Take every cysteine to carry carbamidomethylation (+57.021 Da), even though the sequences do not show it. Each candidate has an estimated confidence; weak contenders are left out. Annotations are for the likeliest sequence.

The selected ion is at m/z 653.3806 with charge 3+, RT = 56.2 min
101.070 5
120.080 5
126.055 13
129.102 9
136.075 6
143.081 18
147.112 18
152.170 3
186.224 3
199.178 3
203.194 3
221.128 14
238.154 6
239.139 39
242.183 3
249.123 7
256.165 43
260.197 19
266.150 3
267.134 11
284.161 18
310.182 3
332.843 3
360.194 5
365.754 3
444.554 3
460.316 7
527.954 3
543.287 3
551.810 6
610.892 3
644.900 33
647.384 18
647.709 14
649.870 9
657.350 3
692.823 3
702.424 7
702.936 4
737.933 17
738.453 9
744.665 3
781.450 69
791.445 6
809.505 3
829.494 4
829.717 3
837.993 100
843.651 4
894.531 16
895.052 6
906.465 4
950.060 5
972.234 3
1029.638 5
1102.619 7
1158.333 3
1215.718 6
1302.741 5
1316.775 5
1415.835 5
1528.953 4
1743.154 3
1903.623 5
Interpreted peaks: imm(Q) (101.070), y1-18 (129.102), imm(Y) (136.075), a1 (143.081), y1 (147.112), a2 (256.165), y2 (260.197), b2-18 (266.150), b2-17 (267.134), b2 (284.161), PVY internal (360.194), y4 (460.316), y11^2+ (644.900), precursor-18^3+ (647.384), precursor-17^3+ (647.709), y13^2+ (737.933), y14^2+ (781.450), y15^2+ (837.993), y16^2+ (894.531)
Match: [Acetyl]-QILSADLRSPVYLTVLK
How sure: 99%
Chemical formula: C90H152N22O26
Monoisotopic mass: 1957.1248 Da
Error: -2.5 ppm
Intensity explained: 63%
Residues whose order the peaks leave open: A5-D6, L7-L13, T14-V15

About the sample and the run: The biological material was derived from Homo sapiens. The enzyme used for digestion was trypsin. Frag. method: HCD.